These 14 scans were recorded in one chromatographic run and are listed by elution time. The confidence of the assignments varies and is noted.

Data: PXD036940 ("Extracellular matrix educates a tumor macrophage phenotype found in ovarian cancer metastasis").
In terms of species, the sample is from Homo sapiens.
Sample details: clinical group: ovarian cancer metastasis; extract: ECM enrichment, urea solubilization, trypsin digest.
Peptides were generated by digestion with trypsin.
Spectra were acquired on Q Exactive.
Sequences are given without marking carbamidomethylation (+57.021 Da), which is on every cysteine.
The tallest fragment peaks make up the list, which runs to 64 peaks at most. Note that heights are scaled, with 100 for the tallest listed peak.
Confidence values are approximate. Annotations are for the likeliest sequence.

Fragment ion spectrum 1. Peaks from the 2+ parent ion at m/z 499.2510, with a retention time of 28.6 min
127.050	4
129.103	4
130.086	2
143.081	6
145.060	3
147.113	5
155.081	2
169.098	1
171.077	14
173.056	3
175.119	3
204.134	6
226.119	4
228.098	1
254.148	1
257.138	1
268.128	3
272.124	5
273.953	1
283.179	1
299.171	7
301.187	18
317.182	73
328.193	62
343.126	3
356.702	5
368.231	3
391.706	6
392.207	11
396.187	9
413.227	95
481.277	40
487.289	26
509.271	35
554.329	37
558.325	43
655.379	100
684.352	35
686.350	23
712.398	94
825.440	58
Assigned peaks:
147.113 → y1
204.134 → y2
317.182 → y3
487.289 → y5
558.325 → y6
655.379 → y7
328.193 → y7 2+
712.398 → y8
356.702 → y8 2+
825.440 → y9
413.227 → y9 2+
173.056 → b2
343.126 → b4
129.103 → y1-H2O
130.086 → y1-NH3
299.171 → y3-H2O
145.060 → a2
143.081 → int(P[Oxidation]G-CO)
155.081 → int(GP)
169.098 → int(PA)
171.077 → int(P[Oxidation]G)
226.119 → int(GPA)
268.128 → int(P[Oxidation]GP)
396.187 → int(P[Oxidation]GPAG)
509.271 → int(P[Oxidation]GPAGL)
Leading candidate: GDP[Oxidation]GPAGLP[Oxidation]GK 0.75
Precursor neutral mass: 996.487 Da

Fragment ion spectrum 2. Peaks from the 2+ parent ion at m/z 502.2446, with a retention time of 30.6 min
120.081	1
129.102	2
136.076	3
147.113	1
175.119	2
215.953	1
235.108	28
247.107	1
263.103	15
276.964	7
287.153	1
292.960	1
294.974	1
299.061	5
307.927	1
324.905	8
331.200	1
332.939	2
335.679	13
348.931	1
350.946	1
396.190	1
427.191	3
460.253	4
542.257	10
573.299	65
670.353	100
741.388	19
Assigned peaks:
147.113 → y1
460.253 → y4
573.299 → y5
287.153 → y5 2+
670.353 → y6
335.679 → y6 2+
741.388 → y7
263.103 → b2
129.102 → y1-H2O
235.108 → a2
396.190 → int(PP[Oxidation]GQ)
427.191 → int(P[Oxidation]GQQ)
120.081 → immonium F
Leading candidate: DFAPP[Oxidation]GQQK 0.75
Precursor neutral mass: 1002.475 Da

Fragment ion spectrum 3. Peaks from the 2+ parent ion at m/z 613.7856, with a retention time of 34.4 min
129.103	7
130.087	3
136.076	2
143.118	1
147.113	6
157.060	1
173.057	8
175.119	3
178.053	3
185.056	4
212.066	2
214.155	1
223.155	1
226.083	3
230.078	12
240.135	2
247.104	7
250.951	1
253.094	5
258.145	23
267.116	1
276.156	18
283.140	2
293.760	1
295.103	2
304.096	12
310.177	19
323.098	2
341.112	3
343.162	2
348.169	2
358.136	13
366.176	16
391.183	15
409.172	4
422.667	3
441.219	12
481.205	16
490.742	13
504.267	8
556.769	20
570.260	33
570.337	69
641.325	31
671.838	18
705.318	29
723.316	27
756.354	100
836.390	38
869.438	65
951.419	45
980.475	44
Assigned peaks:
147.113 → y1
276.156 → y2
391.183 → y3
504.267 → y4
641.325 → y5
756.354 → y6
869.438 → y7
556.769 → y9 2+
230.078 → b2
358.136 → b3
836.390 → b7
951.419 → b8
129.103 → y1-H2O
130.087 → y1-NH3
258.145 → y2-H2O
980.475 → y8-NH3
490.742 → y8-NH3 2+
212.066 → b2-H2O
341.112 → b3-NH3
253.094 → int(DH)
366.176 → int(IDH)
481.205 → int(DHID)
Leading candidate: NN[Deamidated]QIDHIDEK 0.65; or N[Deamidated]NQIDHIDEK 0.30
Organism: Homo sapiens; Precursor neutral mass: 1225.557 Da

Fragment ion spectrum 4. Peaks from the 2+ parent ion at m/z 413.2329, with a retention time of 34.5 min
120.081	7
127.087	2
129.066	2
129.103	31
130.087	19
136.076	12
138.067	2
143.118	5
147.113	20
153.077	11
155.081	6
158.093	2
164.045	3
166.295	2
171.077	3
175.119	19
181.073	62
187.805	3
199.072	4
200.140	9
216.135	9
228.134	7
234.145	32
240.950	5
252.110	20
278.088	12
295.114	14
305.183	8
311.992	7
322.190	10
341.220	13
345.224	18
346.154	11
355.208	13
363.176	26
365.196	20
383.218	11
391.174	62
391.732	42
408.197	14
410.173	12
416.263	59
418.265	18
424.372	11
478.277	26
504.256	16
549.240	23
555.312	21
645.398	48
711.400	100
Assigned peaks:
147.113 → y1
234.145 → y2
305.183 → y3
418.265 → y4
645.398 → y6
181.073 → b1
295.114 → b2
408.197 → b3
129.103 → y1-H2O
130.087 → y1-NH3
216.135 → y2-H2O
278.088 → b2-NH3
391.174 → b3-NH3
504.256 → b4-NH3
153.077 → a1
341.220 → int(NLL)
Leading candidate: [Carbamyl]-HNLLASK 0.90
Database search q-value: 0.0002; Organism: Homo sapiens; Precursor neutral mass: 824.451 Da

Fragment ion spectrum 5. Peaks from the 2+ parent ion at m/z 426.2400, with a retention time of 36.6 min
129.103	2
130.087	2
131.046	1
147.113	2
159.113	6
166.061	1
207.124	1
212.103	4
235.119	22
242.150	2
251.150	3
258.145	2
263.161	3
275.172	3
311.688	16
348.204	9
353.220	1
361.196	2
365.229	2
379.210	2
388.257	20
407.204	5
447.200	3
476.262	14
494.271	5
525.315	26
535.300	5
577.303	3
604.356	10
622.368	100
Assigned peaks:
147.113 → y1
275.172 → y2
388.257 → y3
525.315 → y4
263.161 → y4 2+
622.368 → y5
311.688 → y5 2+
131.046 → b1
129.103 → y1-H2O
130.087 → y1-NH3
258.145 → y2-NH3
212.103 → b2-H2O
207.124 → int(PH-CO)
235.119 → int(PH)
242.150 → int(LQ)
251.150 → int(HL)
348.204 → int(PHL)
379.210 → int(HLQ)
476.262 → int(PHLQ)
Leading candidate: [Carbamyl]-SVPHLQK 0.85
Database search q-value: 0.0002; Precursor neutral mass: 850.465 Da

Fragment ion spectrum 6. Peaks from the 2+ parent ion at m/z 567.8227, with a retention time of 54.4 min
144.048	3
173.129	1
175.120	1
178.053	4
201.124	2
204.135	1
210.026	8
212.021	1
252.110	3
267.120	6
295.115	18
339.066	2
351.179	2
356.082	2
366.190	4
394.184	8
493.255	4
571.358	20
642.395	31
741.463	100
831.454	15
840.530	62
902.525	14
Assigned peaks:
175.120 → y1
571.358 → y5
642.395 → y6
741.463 → y7
840.530 → y8
295.115 → b3
394.184 → b4
493.255 → b5
267.120 → a3
366.190 → a4
173.129 → int(LS-CO)
201.124 → int(LS)
Leading candidate: [Carbamyl]-GGHVVAPVLSR 0.80
Precursor neutral mass: 1133.631 Da

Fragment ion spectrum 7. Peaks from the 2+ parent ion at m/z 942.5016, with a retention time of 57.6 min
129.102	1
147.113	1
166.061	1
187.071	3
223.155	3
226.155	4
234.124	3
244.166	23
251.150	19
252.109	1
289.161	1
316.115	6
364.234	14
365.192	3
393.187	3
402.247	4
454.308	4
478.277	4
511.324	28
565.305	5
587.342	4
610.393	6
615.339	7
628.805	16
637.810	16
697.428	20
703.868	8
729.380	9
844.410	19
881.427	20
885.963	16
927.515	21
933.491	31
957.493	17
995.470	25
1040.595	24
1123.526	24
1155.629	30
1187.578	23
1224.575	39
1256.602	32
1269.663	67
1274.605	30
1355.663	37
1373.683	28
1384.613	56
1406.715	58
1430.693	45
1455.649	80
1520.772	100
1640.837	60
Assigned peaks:
147.113 → y1
244.166 → y2
454.308 → y4
511.324 → y5
610.393 → y6
697.428 → y7
927.515 → y9
1040.595 → y10
1155.629 → y11
1269.663 → y12
1406.715 → y13
703.868 → y13 2+
1520.772 → y14
885.963 → y16 2+
251.150 → b2
364.234 → b3
478.277 → b4
615.339 → b5
729.380 → b6
844.410 → b7
957.493 → b8
1187.578 → b10
1274.605 → b11
637.810 → b11 2+
1373.683 → b12
1430.693 → b13
1640.837 → b15
129.102 → y1-H2O
226.155 → y2-H2O
1256.602 → b11-H2O
628.805 → b11-H2O 2+
1355.663 → b12-H2O
223.155 → a2
587.342 → a5
933.491 → prec-H2O 2+
252.109 → int(NH)
365.192 → int(HIN)
Leading candidate: LHINHNN[Deamidated]LTESVGPLPK 0.99
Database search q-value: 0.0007; Organism: Homo sapiens; Precursor neutral mass: 1882.989 Da

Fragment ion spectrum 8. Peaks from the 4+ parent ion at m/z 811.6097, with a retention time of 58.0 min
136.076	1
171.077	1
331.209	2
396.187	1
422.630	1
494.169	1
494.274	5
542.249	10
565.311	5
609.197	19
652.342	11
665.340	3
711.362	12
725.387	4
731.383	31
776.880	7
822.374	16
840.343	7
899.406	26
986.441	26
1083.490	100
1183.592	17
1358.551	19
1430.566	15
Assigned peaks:
331.209 → y3
494.274 → y4
565.311 → y5
652.342 → y6
899.406 → y8
986.441 → y9
1083.490 → y10
542.249 → y10 2+
1358.551 → y12
731.383 → b8
1183.592 → b13
776.880 → b17 2+
171.077 → int(P[Oxidation]G)
396.187 → int(P[Oxidation]GPQ)
494.169 → int(P[Oxidation]GYC)
609.197 → int(P[Oxidation]GYCD)
136.076 → immonium Y
Leading candidate: GPP[Oxidation]GHLGVP[Oxidation]GPQGPSGQP[Oxidation]GYCDPSSCSAYGVR 0.20; or GP[Oxidation]PGHLGVP[Oxidation]GPQGPSGQP[Oxidation]GYCDPSSCSAYGVR 0.15
Precursor neutral mass: 3242.410 Da

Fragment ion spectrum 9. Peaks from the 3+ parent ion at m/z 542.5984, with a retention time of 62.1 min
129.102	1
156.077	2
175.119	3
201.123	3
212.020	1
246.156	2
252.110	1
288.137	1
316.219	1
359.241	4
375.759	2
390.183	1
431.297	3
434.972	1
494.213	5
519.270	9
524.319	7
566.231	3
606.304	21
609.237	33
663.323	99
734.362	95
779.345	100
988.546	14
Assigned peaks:
175.119 → y1
246.156 → y2
359.241 → y3
519.270 → y4
606.304 → y5
663.323 → y6
734.362 → y7
252.110 → b2
494.213 → b4
609.237 → b5
779.345 → b7
Leading candidate: [Carbamyl]-AHNQDLGLAGSCLAR 0.90
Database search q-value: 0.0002; Organism: Homo sapiens; Precursor neutral mass: 1624.773 Da

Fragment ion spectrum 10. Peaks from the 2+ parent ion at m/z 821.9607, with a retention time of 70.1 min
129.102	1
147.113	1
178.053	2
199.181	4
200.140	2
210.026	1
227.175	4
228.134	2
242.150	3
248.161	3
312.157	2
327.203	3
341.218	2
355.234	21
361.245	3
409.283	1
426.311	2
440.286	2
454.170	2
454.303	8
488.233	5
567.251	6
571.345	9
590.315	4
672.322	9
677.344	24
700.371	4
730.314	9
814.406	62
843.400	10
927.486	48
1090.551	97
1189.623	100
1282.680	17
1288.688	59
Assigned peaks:
147.113 → y1
248.161 → y2
361.245 → y3
590.315 → y5
677.344 → y6
814.406 → y7
927.486 → y8
1090.551 → y9
1189.623 → y10
1288.688 → y11
227.175 → b2
355.234 → b3
454.303 → b4
1282.680 → b11
129.102 → y1-H2O
700.371 → y12-NH3 2+
199.181 → a2
426.311 → a4
200.140 → int(QV-CO)
228.134 → int(QV)
242.150 → int(LQ)
327.203 → int(QVV)
341.218 → int(LQV)
440.286 → int(LQVV)
454.170 → int(HSNN[Deamidated])
Leading candidate: LLQVVYLHSNN[Deamidated]ITK 0.85; or LLQVVYLHSN[Deamidated]NITK 0.10
Organism: Homo sapiens; Precursor neutral mass: 1641.907 Da

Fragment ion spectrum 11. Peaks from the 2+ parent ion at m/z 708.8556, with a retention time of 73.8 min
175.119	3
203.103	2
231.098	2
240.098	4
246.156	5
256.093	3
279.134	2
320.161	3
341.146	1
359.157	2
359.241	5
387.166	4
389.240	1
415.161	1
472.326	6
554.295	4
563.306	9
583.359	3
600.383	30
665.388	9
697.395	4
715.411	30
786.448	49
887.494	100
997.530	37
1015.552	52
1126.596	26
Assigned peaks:
175.119 → y1
246.156 → y2
359.241 → y3
472.326 → y4
600.383 → y5
715.411 → y6
786.448 → y7
887.494 → y8
1015.552 → y9
583.359 → y5-NH3
697.395 → y6-H2O
1126.596 → y10-NH3
563.306 → y10-H2O 2+
256.093 → b2-H2O
Leading candidate: [Carbamyl]-TEQQTADQLLAR 0.90
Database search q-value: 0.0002; Organism: Homo sapiens; Precursor neutral mass: 1415.697 Da

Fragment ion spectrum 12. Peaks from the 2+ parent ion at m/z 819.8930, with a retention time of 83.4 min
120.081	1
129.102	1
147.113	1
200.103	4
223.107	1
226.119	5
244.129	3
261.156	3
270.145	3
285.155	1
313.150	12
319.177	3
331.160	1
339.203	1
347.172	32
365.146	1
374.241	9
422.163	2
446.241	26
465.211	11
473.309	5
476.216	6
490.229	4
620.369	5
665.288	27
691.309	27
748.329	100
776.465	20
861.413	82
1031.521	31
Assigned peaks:
147.113 → y1
465.211 → y4
691.309 → y6
748.329 → y7
861.413 → y8
1031.521 → y10
244.129 → b2
331.160 → b3
665.288 → b6
129.102 → y1-H2O
226.119 → b2-H2O
313.150 → b3-H2O
476.216 → b4-H2O
285.155 → int(NGI)
365.146 → int(SYN)
Leading candidate: [Carbamyl]-TVSYNGILGPECGTK 0.90
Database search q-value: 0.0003; Organism: Homo sapiens; Precursor neutral mass: 1637.771 Da

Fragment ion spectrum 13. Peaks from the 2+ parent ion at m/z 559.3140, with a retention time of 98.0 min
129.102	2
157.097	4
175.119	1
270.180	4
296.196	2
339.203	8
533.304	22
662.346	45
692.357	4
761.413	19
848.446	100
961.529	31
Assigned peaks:
175.119 → y1
533.304 → y5
662.346 → y6
761.413 → y7
848.446 → y8
961.529 → y9
157.097 → b1
270.180 → b2
339.203 → b3-H2O
129.102 → a1
Leading candidate: [Carbamyl]-LLSVEGSTLR 0.85
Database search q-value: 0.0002; Organism: Homo sapiens; Precursor neutral mass: 1116.613 Da

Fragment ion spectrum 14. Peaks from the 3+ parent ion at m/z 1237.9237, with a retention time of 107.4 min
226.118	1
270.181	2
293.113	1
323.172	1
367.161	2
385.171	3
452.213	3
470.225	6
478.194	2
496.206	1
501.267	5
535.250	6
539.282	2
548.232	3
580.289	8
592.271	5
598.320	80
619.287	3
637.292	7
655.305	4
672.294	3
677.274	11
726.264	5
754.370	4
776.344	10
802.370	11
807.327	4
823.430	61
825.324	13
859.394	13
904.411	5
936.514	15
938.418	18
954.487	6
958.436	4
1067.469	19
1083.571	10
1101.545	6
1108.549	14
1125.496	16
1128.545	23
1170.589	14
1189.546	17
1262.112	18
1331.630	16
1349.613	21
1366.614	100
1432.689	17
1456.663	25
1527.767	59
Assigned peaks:
501.267 → y4
598.320 → y5
823.430 → y7
936.514 → y8
1083.571 → y9
1432.689 → y12
1128.545 → y21 2+
1262.112 → y24 2+
655.305 → b8
938.418 → b11
1189.546 → b14
1456.663 → b17
637.292 → b8-H2O
226.118 → int(PQ)
323.172 → int(PQP)
452.213 → int(PPQE)
535.250 → int(P[Oxidation]P[Oxidation]GPPG)
Leading candidate: TGDAGPVGP[Oxidation]P[Oxidation]GPPGP[Oxidation]PGPP[Oxidation]GPPSAGFDFSFLPQPPQEK 0.15; or TGDAGPVGP[Oxidation]P[Oxidation]GPPGPP[Oxidation]GP[Oxidation]PGPPSAGFDFSFLPQPPQEK 0.15; or TGDAGPVGPP[Oxidation]GPP[Oxidation]GP[Oxidation]PGP[Oxidation]PGPPSAGFDFSFLPQPPQEK 0.05
Precursor neutral mass: 3710.749 Da